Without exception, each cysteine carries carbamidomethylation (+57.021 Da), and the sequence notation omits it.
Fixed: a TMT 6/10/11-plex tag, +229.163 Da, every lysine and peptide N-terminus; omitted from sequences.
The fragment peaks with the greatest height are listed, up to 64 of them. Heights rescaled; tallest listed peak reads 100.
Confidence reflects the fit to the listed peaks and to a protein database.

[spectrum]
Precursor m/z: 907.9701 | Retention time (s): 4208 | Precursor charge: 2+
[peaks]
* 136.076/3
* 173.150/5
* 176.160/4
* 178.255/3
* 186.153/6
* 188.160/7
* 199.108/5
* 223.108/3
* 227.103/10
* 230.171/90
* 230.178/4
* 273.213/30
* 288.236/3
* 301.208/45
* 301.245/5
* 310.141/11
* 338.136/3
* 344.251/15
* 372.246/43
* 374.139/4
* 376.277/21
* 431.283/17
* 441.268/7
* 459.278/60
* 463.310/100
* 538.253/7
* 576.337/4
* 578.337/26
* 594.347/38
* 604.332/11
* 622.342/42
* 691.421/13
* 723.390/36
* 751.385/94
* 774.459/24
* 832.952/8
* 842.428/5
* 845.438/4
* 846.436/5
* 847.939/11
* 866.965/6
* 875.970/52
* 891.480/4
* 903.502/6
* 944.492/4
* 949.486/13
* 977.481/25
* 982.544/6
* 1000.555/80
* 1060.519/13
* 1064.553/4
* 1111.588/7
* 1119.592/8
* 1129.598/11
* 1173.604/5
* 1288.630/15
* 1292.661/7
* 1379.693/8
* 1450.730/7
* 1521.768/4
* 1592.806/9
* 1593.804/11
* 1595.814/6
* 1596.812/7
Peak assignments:
376.277  y1
463.310  y2
578.337  y3
691.421  y4
1064.553  y7
301.208  b1
372.246  b2
459.278  b3
622.342  b4
751.385  b5
977.481  b7
774.459  y5-64
903.502  y6-64
949.486  y6-18
1000.555  y7-64
1129.598  y8-64
1292.661  y9-64
1379.693  y10-64
1450.730  y11-64
441.268  b3-18
604.332  b4-18
1060.519  b8-64
1173.604  b9-64
1288.630  b10-64
273.213  a1
344.251  a2
431.283  a3
594.347  a4
723.390  a5
875.970  prec-64(2+)
199.108  int. EP-28
227.103  int. EP
374.139  int. PEM[+15.9949]
136.076  immonium Y
230.171  cleaved tag
Match: AASYEPEM[+15.9949]IDSK
Conf.: 0.99
Mods: oxidation on M8
Explained intensity: 85%
Cleavages seen: 10 of 11
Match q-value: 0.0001
Source protein: Electron transfer flavoprotein small subunit (Dhaf_2776, B8FX81)
Location: 199-210
Taxon: Desulfitobacterium hafniense
Order not fixed by the main ion series: P6-E7

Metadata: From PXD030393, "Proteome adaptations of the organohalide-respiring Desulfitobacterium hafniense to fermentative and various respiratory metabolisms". The sample was sourced from Desulfitobacterium hafniense DCB-2. The sample: strain: DCB-2; material: cells; extract: OFF-Gel peptide fraction; fraction: 01. Protein digestion was performed with trypsin. These are HCD spectra acquired on Orbitrap Fusion Lumos.